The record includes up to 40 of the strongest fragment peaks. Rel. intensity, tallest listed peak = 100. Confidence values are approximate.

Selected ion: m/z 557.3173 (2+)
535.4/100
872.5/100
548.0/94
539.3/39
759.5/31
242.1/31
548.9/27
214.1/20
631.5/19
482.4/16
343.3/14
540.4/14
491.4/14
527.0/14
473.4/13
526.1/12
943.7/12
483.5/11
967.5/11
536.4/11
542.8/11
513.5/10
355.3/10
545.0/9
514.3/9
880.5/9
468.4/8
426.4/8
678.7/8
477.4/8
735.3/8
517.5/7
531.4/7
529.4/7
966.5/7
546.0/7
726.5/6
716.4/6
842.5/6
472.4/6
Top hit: (cam)-LALQNEQLK
ID confidence: 80%
Observed mass: 1112.620 Da
Ions assigned: 214.1: a2, 242.1: b2, 355.3: b3, 472.4: y8++, 517.5: y4, 548.0: prec-H2O++, 631.5: y5, 726.5: b6, 759.5: y6, 872.5: y7, 943.7: y8, 967.5: b8

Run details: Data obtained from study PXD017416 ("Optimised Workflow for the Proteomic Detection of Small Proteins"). Sample: Bacillus subtilis subsp. subtilis str. 168. Conditions of this sample: strain: 168 trp+; material: cells; extract: Lys-C digest; method: LTQ Orbitrap Elite, CID. Fragmentation method: CID. Fragments were measured at unit resolution, so match them within 0.5 m/z.